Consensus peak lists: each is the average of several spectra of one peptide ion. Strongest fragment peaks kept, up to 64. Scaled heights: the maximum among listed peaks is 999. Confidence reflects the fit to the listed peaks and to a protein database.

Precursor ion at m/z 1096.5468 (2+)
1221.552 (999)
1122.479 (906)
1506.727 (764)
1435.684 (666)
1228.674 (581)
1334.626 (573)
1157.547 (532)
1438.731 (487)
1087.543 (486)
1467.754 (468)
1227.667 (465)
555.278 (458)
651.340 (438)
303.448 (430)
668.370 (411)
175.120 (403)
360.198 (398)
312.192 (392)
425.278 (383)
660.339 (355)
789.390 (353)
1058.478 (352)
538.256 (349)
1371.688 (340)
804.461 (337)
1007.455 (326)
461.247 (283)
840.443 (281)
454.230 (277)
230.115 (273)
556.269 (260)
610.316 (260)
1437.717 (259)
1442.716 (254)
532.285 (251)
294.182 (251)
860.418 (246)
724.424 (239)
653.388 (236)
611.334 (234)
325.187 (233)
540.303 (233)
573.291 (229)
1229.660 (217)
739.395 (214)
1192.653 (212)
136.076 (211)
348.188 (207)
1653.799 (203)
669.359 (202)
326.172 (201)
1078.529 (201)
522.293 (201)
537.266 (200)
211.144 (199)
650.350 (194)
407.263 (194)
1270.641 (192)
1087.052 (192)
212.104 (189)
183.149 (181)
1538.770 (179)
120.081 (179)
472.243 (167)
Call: QTIETIATLVDM(+15.99)AEQATGQR
Assignment confidence: 0.99
Modifications: oxidation on M12; Molecular formula: C90H154N26O35S; Matched intensity: 57%; Cleavages seen: 16 of 19; From protein: Fructokinase (mak, P23917); Location: 38-57; Order taken from the database: Q1-T2, I3-E4, G18-Q19
Identified fragments:
1221.552 (999) (y11)
1122.479 (906) (y10)
1506.727 (764) (y14)
1435.684 (666) (y13)
1228.674 (581) (n/a)
1334.626 (573) (y12)
1157.547 (532) (y11-CH4SO)
1438.731 (487) (n/a)
1087.543 (486) (prec-H2O++)
1467.754 (468) (n/a)
1227.667 (465) (n/a)
555.278 (458) (b5-H2O)
651.340 (438) (n/a)
303.448 (430) (n/a)
668.370 (411) (b6-H2O)
175.120 (403) (y1)
360.198 (398) (y3)
312.192 (392) (n/a)
425.278 (383) (n/a)
660.339 (355) (y6)
789.390 (353) (y7)
1058.478 (352) (y10-CH4SO)
538.256 (349) (n/a)
1371.688 (340) (y13-CH4SO)
804.461 (337) (n/a)
1007.455 (326) (y9)
461.247 (283) (y4)
840.443 (281) (b8-H2O)
454.230 (277) (b4-H2O)
230.115 (273) (b2)
556.269 (260) (b5-NH3)
610.316 (260) (n/a)
1437.717 (259) (n/a)
1442.716 (254) (y14-CH4SO)
532.285 (251) (y5)
294.182 (251) (n/a)
860.418 (246) (y8)
724.424 (239) (n/a)
653.388 (236) (n/a)
611.334 (234) (n/a)
325.187 (233) (b3-H2O)
540.303 (233) (n/a)
573.291 (229) (b5)
1229.660 (217) (n/a)
739.395 (214) (b7-H2O)
1192.653 (212) (n/a)
136.076 (211) (n/a)
348.188 (207) (n/a)
1653.799 (203) (n/a)
669.359 (202) (b6-NH3)
326.172 (201) (b3-NH3)
1078.529 (201) (n/a)
522.293 (201) (n/a)
537.266 (200) (n/a)
211.144 (199) (n/a)
650.350 (194) (n/a)
407.263 (194) (n/a)
1270.641 (192) (y12-CH4SO)
1087.052 (192) (n/a)
212.104 (189) (b2-H2O)
183.149 (181) (n/a)
1538.770 (179) (n/a)
120.081 (179) (n/a)
472.243 (167) (b4)

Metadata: In terms of species, the sample is from Escherichia coli. Ions fragmented via HCD.